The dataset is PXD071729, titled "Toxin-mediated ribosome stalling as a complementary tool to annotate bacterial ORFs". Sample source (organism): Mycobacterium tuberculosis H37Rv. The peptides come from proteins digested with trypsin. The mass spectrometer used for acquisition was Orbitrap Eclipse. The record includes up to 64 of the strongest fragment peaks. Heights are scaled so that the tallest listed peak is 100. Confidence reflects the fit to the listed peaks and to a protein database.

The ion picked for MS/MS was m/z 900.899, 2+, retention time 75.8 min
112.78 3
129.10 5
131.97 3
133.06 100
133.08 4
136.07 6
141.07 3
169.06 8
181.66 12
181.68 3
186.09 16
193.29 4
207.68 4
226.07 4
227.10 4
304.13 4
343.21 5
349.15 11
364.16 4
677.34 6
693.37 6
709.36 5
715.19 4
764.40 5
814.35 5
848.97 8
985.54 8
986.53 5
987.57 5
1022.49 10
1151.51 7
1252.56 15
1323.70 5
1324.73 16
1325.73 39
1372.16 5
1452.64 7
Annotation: 693.37 y5 | 764.40 y6 | 1022.49 y8 | 1151.51 y9 | 1252.56 y10 | 1452.64 y12 | 186.09 b2 | 349.15 b3 | 129.10 y1-H2O | 169.06 b2-NH3 | 136.07 imm Y
Assignment: GQYAETEEEADQW[Trp->Kynurenin]LK (prob. 80%)